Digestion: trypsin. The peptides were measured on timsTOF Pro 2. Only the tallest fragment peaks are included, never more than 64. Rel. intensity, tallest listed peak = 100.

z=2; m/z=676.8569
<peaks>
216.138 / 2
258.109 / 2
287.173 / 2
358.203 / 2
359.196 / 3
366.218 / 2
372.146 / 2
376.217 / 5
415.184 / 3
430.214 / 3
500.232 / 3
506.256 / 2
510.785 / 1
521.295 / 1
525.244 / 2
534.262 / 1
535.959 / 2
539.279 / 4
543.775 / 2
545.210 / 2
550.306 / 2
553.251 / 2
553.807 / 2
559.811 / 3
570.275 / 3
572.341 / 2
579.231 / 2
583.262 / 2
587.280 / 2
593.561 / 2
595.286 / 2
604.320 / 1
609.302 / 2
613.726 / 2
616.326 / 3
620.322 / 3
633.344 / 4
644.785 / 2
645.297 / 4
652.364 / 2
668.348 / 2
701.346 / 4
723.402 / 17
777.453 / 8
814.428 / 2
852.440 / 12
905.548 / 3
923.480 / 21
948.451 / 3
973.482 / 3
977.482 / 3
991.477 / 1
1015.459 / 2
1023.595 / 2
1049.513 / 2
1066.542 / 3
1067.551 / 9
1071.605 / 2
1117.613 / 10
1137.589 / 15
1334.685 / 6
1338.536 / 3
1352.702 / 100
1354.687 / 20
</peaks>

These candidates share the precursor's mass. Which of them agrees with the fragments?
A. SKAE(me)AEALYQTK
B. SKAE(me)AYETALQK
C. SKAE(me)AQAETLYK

Option A. The matched b and y ions number 14 for A, 7 for B and 7 for C.

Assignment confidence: probable
Assigned peaks:
376.217,y3
539.279,y4
652.364,y5
723.402,y6
852.440,y7
923.480,y8
1066.542,y9
1137.589,y10
633.344,y11^2+
216.138,b2
287.173,b3
701.346,b7
814.428,b8
977.482,b9
358.203,y3-H2O
359.196,y3-NH3
1049.513,y9-NH3
595.286,b11-NH3^2+
668.348,precursor-NH3^2+
1352.702,precursor
415.184,int(AE(me)AE)
506.256,int(LYQT)